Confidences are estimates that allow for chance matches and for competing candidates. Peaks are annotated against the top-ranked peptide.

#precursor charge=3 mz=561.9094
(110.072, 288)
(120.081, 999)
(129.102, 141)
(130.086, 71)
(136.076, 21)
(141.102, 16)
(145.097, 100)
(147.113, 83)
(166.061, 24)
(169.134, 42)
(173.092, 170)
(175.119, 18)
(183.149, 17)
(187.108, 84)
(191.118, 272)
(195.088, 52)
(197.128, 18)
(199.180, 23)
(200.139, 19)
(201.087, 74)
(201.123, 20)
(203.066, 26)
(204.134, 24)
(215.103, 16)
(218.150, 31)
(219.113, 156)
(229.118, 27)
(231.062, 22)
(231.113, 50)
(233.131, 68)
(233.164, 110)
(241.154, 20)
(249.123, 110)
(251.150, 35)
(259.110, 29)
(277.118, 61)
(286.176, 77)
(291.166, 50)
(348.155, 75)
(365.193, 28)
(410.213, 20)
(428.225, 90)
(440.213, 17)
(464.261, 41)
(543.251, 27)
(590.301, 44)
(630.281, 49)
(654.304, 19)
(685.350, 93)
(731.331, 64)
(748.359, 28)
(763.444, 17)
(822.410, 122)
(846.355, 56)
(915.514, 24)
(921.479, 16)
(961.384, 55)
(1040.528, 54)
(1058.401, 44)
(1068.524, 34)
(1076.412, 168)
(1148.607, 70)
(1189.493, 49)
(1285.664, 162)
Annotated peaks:
147.113  y1
291.166  y3
428.225  y4
543.251  y5
630.281  y6
731.331  y7
846.355  y8
961.384  y9
1076.412  y10
1189.493  y11
219.113  b2
348.155  b3
129.102  y1-H2O
130.086  y1-NH3
410.213  y4-H2O
1058.401  y10-H2O
590.301  b5-H2O
191.118  a2
173.092  AE-CO internal
195.088  HG internal
201.087  AE internal
201.123  ID-CO internal
203.066  SD internal
229.118  ID internal
231.062  DD internal
249.123  EF-CO internal
259.110  EF-H2O internal
277.118  EF internal
110.072  imm H
120.081  imm F
Best candidate: FAEFIDDDTSDHGSK (firm)
Modifications: none; Elemental formula: C72H102N18O29; Error: +0.2 ppm; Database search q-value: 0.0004; Source protein: Replication factor C subunit 1 (LOC118262427, A0A9R0EEX3); Position in protein: 311-325

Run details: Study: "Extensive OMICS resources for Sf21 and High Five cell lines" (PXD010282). Species listed for the study: Spodoptera frugiperda and Trichoplusia ni. Experimental condition: strain: Sf21; material: cells; extract: tryptic peptides, high pH reversed-phase prefractionated; method: MaxQuant Andromeda peak list, HCD FTMS. Protein cleavage by trypsin. Fragments with a clear isotope pattern were recalculated as singly charged ions.